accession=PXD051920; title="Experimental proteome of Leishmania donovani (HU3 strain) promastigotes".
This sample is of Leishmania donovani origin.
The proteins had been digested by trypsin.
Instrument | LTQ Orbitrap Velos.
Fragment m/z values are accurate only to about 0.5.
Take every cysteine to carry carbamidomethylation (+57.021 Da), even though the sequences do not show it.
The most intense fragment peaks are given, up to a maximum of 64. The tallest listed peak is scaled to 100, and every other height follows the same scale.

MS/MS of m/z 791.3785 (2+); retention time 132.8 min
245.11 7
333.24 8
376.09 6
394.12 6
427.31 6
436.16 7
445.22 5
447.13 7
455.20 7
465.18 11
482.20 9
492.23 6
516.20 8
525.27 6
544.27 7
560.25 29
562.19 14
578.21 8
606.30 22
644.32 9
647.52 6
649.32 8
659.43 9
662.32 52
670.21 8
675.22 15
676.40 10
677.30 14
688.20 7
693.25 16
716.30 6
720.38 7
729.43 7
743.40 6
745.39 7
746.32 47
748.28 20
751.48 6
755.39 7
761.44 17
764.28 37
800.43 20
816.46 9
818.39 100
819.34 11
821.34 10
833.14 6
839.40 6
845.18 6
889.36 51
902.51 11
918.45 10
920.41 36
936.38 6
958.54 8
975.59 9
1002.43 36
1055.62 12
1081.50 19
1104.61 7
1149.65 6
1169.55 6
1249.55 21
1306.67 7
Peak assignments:
- y3, 333.24
- y6, 662.32
- y7, 761.44
- y8, 818.39
- y9, 889.36
- y9 2+, 445.22
- y10, 1002.43
- y11, 1149.65
- b6, 693.25
- b7, 764.28
- b8, 821.34
- b9, 920.41
- b12, 1249.55
- b13, 1306.67
- y6-H2O, 644.32
- y7-H2O, 743.40
- y8-H2O, 800.43
- y9-H2O 2+, 436.16
- b5-H2O, 562.19
- b6-H2O, 675.22
- b7-H2O, 746.32
- y8 M+1, 819.34
Shortlist:
#1 DSETFLAGVDDVGTR [99%]
Elemental formula: C66H104N18O27; Calculated monoisotopic mass: 1580.7318 Da; Matched intensity: 58%; Bond coverage: 8 of 14; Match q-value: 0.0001; Observed mass: 1580.742 Da